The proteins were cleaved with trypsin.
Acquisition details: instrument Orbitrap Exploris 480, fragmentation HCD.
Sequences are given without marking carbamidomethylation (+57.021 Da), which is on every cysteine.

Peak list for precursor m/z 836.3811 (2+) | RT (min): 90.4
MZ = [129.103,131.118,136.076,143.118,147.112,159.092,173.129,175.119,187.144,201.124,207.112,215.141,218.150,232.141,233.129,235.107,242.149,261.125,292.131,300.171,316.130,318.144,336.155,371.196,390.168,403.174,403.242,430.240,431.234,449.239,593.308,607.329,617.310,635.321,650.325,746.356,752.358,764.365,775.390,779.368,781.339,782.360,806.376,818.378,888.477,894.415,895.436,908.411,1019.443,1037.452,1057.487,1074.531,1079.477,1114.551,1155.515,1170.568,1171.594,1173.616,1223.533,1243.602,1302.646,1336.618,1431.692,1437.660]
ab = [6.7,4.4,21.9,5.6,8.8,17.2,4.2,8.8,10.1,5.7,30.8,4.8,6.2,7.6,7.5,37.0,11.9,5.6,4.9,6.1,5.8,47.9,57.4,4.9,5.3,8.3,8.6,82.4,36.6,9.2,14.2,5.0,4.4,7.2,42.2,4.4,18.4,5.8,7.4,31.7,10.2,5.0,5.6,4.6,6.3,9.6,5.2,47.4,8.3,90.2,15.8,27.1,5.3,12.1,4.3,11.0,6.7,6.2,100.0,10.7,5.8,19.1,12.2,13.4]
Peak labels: [(175.119, "y1 +R"), (232.141, "y2 +G"), (430.240, "y4 +PT"), (593.308, "y5 +Y"), (650.325, "y6 +G"), (779.368, "y7 +E"), (908.411, "y8 +E"), (1037.452, "y9 +E"), (1223.533, "y10 +W"), (1336.618, "y11 +L"), (1437.660, "y12 +T"), (235.107, "b2 +AY"), (336.155, "b3 +T"), (449.239, "b4 +L"), (635.321, "b5 +W"), (764.365, "b6 +E"), (1079.477, "b9 +EEG"), (1019.443, "y9-18"), (318.144, "b3-18"), (617.310, "b5-18"), (746.356, "b6-18"), (207.112, "a2"), (187.144, "internal TL-28"), (215.141, "internal TL"), (233.129, "internal YP-28"), (261.125, "internal YP"), (300.171, "internal LW"), (316.130, "internal WE"), (136.076, "Imm-Y"), (159.092, "Imm-W")]
Matches:
1. AYTLWEEEGYPTGR (prob. 0.99)
Formula: C76H106N18O25
Theoretical neutral mass: 1670.7577 Da
Matched intensity: 71%
Bonds covered: 11 of 13
Stretches of unproven order: A1-Y2, P11-T12